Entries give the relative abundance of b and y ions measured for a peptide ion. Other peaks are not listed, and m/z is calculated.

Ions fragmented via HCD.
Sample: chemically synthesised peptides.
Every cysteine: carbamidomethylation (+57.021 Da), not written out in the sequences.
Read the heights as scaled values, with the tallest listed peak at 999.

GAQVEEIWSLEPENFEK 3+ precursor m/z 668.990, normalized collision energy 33
129.066 101 b2
147.113 76 y1
257.124 242 b3
276.155 38 y2
356.193 78 b4
382.185 203 y6++
423.224 74 y3
485.235 53 b5
537.267 182 y4
614.278 132 b6
666.309 86 y5
727.362 99 b7
763.362 999 y6
892.405 182 y7
1000.473 113 b9
1005.489 104 y8
1092.521 165 y9
1278.600 37 y10

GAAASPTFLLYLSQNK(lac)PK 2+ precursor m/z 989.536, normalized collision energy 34
129.066 241 b2
136.074 114 immonium Y
147.113 97 y1
200.103 847 b3
244.166 489 y2
271.140 306 b4
358.172 304 b5
444.282 252 y3
558.325 252 y4
686.383 160 y5
773.415 817 y6
886.499 565 y7
1049.563 999 y8
1162.647 707 y9
1275.731 416 y10
1422.799 183 y11
1523.847 101 y12
1620.900 419 y13

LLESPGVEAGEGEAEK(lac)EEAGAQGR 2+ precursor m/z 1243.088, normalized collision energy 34
175.119 166 y1
227.175 486 b2
232.140 305 y2
356.218 225 b3
360.199 325 y3
431.236 159 y4
443.250 229 b4
488.258 691 y5
559.295 450 y6
688.337 420 y7
696.393 159 b7
817.380 396 y8
1017.496 541 y9
1021.967 311 y20++
1146.539 343 y10
1217.576 583 y11
1346.618 173 y12
1403.640 999 y13
1532.682 242 y14
1589.704 689 y15
1660.741 825 y16
1789.783 529 y17

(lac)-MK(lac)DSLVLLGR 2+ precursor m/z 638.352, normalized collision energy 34
175.119 235 y1
204.069 81 b1
232.140 364 y2
345.224 261 y3
404.185 304 b2
458.309 358 y4
519.212 120 b3
557.377 339 y5
606.244 119 b4
670.461 187 y6
719.328 33 b5
757.493 456 y7
818.396 23 b6
872.520 999 y8
1072.636 220 y9

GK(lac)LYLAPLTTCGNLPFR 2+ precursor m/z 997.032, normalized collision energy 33
175.119 266 y1
258.145 999 b2
371.229 898 b3
419.240 273 y3
515.303 19 b9++
532.324 82 y4
534.292 181 b4
646.367 24 y5
647.376 73 b5
703.389 92 y6
718.413 50 b6

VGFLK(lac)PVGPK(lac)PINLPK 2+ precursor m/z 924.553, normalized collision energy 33
147.113 49 y1
157.097 14 b2
244.166 164 y2
304.166 429 b3
357.250 36 y3
417.250 134 b4
471.293 79 y4
616.374 70 y11++
617.366 92 b5
681.429 348 y6
714.419 17 b6
716.432 45 y12++
881.545 16 y7
978.598 120 y8
1035.620 287 y9
1134.688 67 y10
1231.741 999 y11
1431.857 68 y12

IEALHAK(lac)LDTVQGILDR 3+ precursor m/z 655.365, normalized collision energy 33
175.119 376 y1
243.134 221 b2
290.146 110 y2
314.171 69 b3
351.201 28 y6++
400.735 22 y7++
403.230 241 y3
418.237 75 b7++
474.779 38 b8++
516.314 113 y4
532.293 72 b9++
564.314 96 b5
565.314 25 y10++
573.336 903 y5
582.817 127 b10++
635.351 138 b6
701.394 999 y6
769.420 64 y13++
800.462 137 y7
835.467 341 b7
861.481 43 y15++
901.510 136 y8
926.002 44 y16++
948.551 194 b8
1016.537 131 y9
1063.578 243 b9
1129.621 72 y10
1164.626 176 b10
1263.694 41 b11
1329.737 46 y11
1400.774 63 y12

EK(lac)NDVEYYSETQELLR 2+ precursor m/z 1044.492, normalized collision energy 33
175.119 643 y1
288.203 264 y2
330.166 328 b2
401.287 172 y3
759.436 251 y6
975.511 627 y8
1138.574 957 y9
1301.637 851 y10
1430.680 999 y11
1529.748 195 y12
1758.818 293 y14